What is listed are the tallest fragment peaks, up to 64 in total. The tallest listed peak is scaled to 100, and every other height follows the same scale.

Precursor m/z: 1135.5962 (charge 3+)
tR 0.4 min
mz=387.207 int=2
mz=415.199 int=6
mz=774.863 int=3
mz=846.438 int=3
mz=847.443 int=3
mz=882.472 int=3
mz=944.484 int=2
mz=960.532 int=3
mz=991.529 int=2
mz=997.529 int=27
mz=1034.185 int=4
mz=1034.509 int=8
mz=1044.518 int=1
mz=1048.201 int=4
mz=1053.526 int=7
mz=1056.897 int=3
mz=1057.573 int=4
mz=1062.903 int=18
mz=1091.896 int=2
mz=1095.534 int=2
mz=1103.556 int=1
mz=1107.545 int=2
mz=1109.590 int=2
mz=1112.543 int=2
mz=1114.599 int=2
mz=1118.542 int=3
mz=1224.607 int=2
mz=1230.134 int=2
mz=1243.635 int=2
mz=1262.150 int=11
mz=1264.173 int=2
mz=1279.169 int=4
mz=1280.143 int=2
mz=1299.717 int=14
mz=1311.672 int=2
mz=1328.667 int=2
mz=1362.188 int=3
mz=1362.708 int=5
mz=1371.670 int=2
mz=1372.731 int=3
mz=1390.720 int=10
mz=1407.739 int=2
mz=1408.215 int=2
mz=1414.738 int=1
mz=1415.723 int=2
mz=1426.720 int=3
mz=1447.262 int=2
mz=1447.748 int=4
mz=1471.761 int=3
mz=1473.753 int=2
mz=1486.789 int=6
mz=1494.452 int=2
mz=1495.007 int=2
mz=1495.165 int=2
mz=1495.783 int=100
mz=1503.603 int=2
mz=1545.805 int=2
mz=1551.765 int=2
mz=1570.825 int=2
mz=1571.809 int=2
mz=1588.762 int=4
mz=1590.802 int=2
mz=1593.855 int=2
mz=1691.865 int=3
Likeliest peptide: MSPVPLGTVPIYEAIHQ[Deamidated]VGDPLELTTEDLLR - fair, 80%
Precursor neutral mass: 3403.767 Da
Ions assigned:
387.207	a4
415.199	b4
847.443	y7
882.472	b9
960.532	y8
1044.518	b20-H2O++
1053.526	b20++
1062.903	y29+++
1262.150	y22++
1299.717	y11
1311.672	y23++
1362.188	y24++
1390.720	y25++
1414.738	y12
1447.262	y26++
1471.761	y13
1486.789	y27-H2O++
1495.783	y27++
1570.825	y14
1593.855	y29++

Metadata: Digestion: trypsin. Mass spectrometer LTQ Orbitrap Velos, fragmentation CID.